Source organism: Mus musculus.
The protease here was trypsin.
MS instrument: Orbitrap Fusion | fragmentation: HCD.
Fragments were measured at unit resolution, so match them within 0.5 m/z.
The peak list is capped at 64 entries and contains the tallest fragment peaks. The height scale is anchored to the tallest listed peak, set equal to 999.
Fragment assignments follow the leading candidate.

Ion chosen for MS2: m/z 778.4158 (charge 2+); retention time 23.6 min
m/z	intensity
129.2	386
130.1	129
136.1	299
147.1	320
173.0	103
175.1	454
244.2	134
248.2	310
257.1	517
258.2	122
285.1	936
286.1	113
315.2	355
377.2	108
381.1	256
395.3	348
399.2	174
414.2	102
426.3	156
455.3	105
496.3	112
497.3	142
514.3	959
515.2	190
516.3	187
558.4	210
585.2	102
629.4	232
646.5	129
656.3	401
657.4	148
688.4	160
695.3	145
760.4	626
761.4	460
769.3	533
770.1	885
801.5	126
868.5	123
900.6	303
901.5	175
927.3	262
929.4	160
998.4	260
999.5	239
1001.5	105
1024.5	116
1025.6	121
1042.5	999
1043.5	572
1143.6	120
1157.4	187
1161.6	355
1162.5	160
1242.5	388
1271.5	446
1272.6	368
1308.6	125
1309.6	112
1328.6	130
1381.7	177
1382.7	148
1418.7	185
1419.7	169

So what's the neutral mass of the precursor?
M = (m/z − 1.00728) × 2 = 1554.817 Da.

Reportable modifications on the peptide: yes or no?
None.

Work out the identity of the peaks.
175.1 = y1 | 514.3 = y4 | 688.4 = y6 | 801.5 = y7 | 900.6 = y8 | 1143.6 = y10 | 1271.5 = y11 | 1328.6 = y12 | 285.1 = b3 | 656.3 = b6 | 868.5 = b8 | 1042.5 = b10 | 1381.7 = b13 | 399.2 = y3-H2O | 496.3 = y4-H2O | 497.3 = y4-NH3 | 395.3 = b4-H2O | 1024.5 = b10-H2O | 1025.6 = b10-NH3 | 257.1 = a3 | 769.3 = prec-H2O 2+ | 515.2 = y4 13C | 657.4 = b6 13C | 901.5 = y8 13C | 1043.5 = b10 13C | 1272.6 = y11 13C | 1382.7 = b13 13C

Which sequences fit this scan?
ARGQQDVLSSPLER
Est. probability: 99%

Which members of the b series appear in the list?
b3, b6, b8, b10 and b13.